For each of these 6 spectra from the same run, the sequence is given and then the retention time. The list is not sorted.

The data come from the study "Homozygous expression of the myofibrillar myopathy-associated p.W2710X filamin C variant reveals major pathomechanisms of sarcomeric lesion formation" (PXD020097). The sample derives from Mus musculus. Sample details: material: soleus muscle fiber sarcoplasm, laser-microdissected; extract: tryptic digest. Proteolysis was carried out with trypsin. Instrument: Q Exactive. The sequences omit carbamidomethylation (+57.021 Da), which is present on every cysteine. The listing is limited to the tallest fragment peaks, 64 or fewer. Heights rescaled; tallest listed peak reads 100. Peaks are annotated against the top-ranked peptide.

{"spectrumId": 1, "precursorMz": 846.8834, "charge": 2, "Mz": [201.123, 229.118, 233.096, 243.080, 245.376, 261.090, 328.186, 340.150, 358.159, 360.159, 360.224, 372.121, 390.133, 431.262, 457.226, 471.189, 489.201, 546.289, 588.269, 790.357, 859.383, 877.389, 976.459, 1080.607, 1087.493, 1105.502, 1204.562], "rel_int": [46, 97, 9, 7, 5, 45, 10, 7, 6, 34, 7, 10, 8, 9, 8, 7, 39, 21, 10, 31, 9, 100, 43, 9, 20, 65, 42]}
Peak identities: {"y3 +NVK": 360.224, "y4 +A": 431.262, "y5 +D": 546.289, "y7 +ED": 790.357, "y8 +S": 877.389, "y9 +V": 976.459, "y10 +E": 1105.502, "y11 +V": 1204.562, "b2 +VE": 229.118, "b3 +M": 360.159, "b4 +E": 489.201, "b5 +V": 588.269, "y8-H2O": 859.383, "y10-H2O": 1087.493, "b4-H2O": 471.189, "a2": 201.123, "int EM-CO": 233.096, "int EM-H2O": 243.080, "int EM": 261.090, "int VEV": 328.186, "int EVE-H2O": 340.150, "int EVE": 358.159, "int EME-H2O": 372.121, "int EME": 390.133, "int EVEV": 457.226}
Proposed peptide: VEMEVEVSEDDANVK 99%
Recorded at 51.2 min

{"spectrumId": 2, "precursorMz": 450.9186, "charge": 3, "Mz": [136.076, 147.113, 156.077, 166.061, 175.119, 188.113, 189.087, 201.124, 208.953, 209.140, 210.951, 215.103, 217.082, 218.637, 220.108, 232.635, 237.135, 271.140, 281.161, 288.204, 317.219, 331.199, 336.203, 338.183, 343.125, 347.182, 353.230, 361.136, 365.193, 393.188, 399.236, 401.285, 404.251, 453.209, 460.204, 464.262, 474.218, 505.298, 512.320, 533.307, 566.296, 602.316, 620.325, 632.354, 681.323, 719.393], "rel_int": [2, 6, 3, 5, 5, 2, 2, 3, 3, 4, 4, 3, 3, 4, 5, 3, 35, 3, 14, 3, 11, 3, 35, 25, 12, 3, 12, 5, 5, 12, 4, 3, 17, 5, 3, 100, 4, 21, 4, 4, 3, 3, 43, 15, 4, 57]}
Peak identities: {"y1 +K": 147.113, "y3 +GI": 317.219, "y4 +S": 404.251, "y5 +T": 505.298, "y6 +D": 620.325, "y7 +V": 719.393, "b2 +VH": 237.135, "b3 +V": 336.203, "b4 +Q": 464.262, "b4^2": 232.635, "b5^2 +P": 281.161, "b6 +A": 632.354, "y6-H2O": 602.316, "a2": 209.140, "int TS": 189.087, "int VD": 215.103, "int DT": 217.082, "int DTSG": 361.136, "int HVQ": 365.193}
Proposed peptide: VHVQPAVDTSGIK 99%
Recorded at 34.7 min

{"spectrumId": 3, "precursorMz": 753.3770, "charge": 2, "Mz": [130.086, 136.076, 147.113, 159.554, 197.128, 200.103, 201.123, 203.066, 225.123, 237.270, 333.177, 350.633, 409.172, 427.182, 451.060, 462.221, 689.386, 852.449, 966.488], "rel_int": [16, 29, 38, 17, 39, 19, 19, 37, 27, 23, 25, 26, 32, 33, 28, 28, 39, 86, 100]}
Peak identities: {"y1 +K": 147.113, "y3 +GE": 333.177, "y4 +E": 462.221, "y6 +KV": 689.386, "y7 +Y": 852.449, "y8 +N": 966.488, "b2 +(-17.03)-QL": 225.123, "b4 +SD": 427.182, "y1-NH3": 130.086, "b4-H2O": 409.172, "a2": 197.128, "int LS": 201.123, "int SD": 203.066, "Imm-Y": 136.076}
Proposed peptide: (-17.03)-QLSDLNYKVEGEK 99%
Recorded at 56.5 min

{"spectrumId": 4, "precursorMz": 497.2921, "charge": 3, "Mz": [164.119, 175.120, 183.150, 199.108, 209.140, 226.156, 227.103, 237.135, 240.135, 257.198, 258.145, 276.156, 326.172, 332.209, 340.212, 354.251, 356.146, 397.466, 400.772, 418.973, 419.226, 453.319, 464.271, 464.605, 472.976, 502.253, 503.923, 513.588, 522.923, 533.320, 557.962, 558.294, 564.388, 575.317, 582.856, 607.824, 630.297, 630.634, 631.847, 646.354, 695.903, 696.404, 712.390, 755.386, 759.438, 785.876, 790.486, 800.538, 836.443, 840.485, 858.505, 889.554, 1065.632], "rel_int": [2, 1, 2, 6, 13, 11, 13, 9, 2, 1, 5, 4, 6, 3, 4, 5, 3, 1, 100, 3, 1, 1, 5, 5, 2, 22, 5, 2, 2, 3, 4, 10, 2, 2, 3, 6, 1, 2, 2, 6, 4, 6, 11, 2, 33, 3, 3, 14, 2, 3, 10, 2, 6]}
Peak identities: {"y2 +EK": 276.156, "y4 +PE": 502.253, "y6 +PI": 712.390, "y7 +K": 840.485, "y9 +PK": 1065.632, "y9^2": 533.320, "y10^2 +V": 582.856, "y12^2 +PE": 695.903, "y12^3": 464.271, "b3 +VPE": 326.172, "y2-H2O": 258.145, "b8-NH3": 858.505, "int PKK": 354.251, "int PEE": 356.146, "int VPKK": 453.319, "int PKKPI": 564.388, "y12^3 13C": 464.605, "y12^2 13C": 696.404}
Proposed peptide: VPEVPKKPIPEEK 99%
Recorded at 30.1 min

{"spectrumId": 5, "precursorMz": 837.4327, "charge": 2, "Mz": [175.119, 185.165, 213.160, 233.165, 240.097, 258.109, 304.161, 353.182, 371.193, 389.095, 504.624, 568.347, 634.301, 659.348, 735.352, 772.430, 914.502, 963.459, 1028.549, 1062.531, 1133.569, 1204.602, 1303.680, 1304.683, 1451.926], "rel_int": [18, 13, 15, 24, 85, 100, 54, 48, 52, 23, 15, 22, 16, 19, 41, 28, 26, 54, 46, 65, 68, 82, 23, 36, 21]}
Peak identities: {"y5": 634.301, "y6 +T": 735.352, "y8 +EV": 963.459, "y9 +V": 1062.531, "y10 +A": 1133.569, "y11 +A": 1204.602, "y12 +V": 1303.680, "b2 +EQ": 258.109, "b3 +I": 371.193, "b2-H2O": 240.097, "b3-H2O": 353.182, "int IV-CO": 185.165, "int IV": 213.160}
Proposed peptide: EQIVAAVEVTEQETK 99%
Recorded at 55.9 min

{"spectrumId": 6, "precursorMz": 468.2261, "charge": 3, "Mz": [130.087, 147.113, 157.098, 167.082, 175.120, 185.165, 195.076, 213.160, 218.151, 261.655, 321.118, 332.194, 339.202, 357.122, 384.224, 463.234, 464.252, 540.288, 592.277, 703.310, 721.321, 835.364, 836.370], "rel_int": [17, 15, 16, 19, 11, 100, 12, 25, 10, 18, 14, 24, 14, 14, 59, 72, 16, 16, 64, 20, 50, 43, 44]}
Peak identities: {"y1 +K": 147.113, "y2 +A": 218.151, "y3 +N": 332.194, "y4 +M": 463.234, "y5 +E": 592.277, "y6 +E": 721.321, "y7 +N": 835.364, "b2 +VL": 213.160, "b4 +GN": 384.224, "y1-NH3": 130.087, "y6-H2O": 703.310, "b5-NH3": 464.252, "a2": 185.165, "y7 13C": 836.370}
Proposed peptide: VLGNPSNEEMNAK 99%
Recorded at 31.4 min